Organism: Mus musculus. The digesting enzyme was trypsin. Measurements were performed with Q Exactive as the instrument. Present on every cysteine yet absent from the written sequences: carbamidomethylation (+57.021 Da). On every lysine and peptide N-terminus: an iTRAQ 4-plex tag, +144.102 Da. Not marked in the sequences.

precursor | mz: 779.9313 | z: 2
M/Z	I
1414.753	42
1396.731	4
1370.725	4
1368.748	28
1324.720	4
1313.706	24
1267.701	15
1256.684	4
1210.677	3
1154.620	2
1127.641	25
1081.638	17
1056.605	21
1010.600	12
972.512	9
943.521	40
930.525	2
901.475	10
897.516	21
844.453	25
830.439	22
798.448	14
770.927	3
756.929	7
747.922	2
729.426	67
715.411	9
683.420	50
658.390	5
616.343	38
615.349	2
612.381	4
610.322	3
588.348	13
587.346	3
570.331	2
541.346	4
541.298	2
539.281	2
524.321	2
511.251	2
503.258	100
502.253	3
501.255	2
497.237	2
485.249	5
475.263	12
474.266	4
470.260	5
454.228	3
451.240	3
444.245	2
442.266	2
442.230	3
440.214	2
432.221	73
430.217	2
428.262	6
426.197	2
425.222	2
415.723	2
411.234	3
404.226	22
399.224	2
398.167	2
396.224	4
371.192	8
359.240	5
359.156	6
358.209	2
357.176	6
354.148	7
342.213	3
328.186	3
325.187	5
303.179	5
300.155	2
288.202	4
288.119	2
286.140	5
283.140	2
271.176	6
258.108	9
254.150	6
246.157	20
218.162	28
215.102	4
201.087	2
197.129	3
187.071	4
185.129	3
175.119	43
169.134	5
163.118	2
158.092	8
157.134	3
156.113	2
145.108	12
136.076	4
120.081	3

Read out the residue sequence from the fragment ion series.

The precursor at m/z 779.9313 with charge 2+ has a neutral mass of 1557.848 Da.

With water plus a proton (19.018) as the starting point, the y ladder from the C-terminus reads:
y1 175.119: +156.101 = R
y2 288.202: +113.083 = L/I
y3 359.240: +71.038 = A
y4 474.266: +115.026 = a mass that would fit D
y5 587.346: +113.080 = L/I
y6 658.390: +71.044 = A
y7 729.426: +71.036 = A
y8 844.453: +115.027 = D
y9 943.521: +99.068 = V
y10 1056.605: +113.084 = L/I
y11 1127.641: +71.036 = A
y12 1256.684: +129.043 = E
y13 1313.706: +57.022 = G
Spacing between the final y ion and MH+: 245.15 = T with the terminal +144.10

b fragments, read from the N-terminus, starting with one proton (1.007):
b1 246.157: +245.150 = T with the terminal +144.10
b2 303.179: +57.022 = G
b3 432.221: +129.042 = E
b4 503.258: +71.037 = A
b5 616.343: +113.085 = L/I
b6 715.411: +99.068 = V
b7 830.439: +115.028 = D
b8 901.475: +71.036 = A
b9 972.512: +71.037 = A

From these steps alone: TGEALVDAAL<gap 115.026>ALR. I and L are not distinguished.

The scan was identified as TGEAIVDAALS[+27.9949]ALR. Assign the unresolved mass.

115.026 = S[+27.9949] (calculated 115.027)
The peptide's calculated mass is 1557.848 Da.

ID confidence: high, 90%
Peak identities: intact tag 145.108 | internal AI-CO 157.134 | y1-NH3 158.092 | y1 175.119 | internal AI 185.129 | internal GE 187.071 | internal EA 201.087 | internal VD 215.102 | a1 218.162 | b1 246.157 | internal GEA 258.108 | y2-NH3 271.176 | internal VDA 286.140 | y2 288.202 | internal ALS[+27.9949] 300.155 | b2 303.179 | internal IVD 328.186 | y3-NH3 342.213 | internal VDAA 357.176 | y3 359.240 | internal GEAI 371.192 | internal AIVD 399.224 | a3 404.226 | b3 432.221 | y4 474.266 | a4 475.263 | b4-H2O 485.249 | b4 503.258 | y5 587.346 | a5 588.348 | b5 616.343 | y6 658.390 | b6 715.411 | y7 729.426 | prec-H2O++ 770.927 | b7 830.439 | y8 844.453 | b8 901.475 | y9 943.521 | b9 972.512 | y10 1056.605 | y11 1127.641 | y12 1256.684 | y13 1313.706